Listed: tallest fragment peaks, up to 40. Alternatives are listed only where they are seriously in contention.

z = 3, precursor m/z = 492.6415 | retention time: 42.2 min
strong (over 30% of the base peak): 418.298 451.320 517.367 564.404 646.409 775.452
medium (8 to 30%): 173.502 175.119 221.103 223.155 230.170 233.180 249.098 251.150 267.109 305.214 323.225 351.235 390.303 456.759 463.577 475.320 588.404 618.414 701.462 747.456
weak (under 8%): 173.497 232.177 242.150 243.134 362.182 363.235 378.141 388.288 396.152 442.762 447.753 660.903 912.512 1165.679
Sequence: [TMTpro]-LVEEHLK[TMTpro] 0.99
Modified residues: a TMTpro tag on the N-terminus and a TMTpro tag on K7
Chemical formula: C55[13C]14H116N12[15N]4O18
Error: +1.5 ppm
Intensity explained: 78%
Backbone bonds with an ion: 6 of 6
Neutral mass: 1474.903 Da
Fragment assignments:
  223.155 internal HL-28
  249.098 internal EH-18
  251.150 internal HL
  267.109 internal EH
  305.214 cleaved tag
  351.235 y3^2
  378.141 internal EEH-18
  390.303 a1
  396.152 internal EEH
  418.298 b1
  447.753 b5-18^2
  451.320 y1
  456.759 b5^2
  517.367 b2
  564.404 y2
  618.414 a3
  646.409 b3
  701.462 y3
  747.456 a4
  775.452 b4
  912.512 b5

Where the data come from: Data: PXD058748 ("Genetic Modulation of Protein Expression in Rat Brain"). Sample: Rattus norvegicus. The sample: material: whole brain. The digesting enzyme was trypsin. Mass spectrometer: Orbitrap Fusion. Fragmentation method: HCD.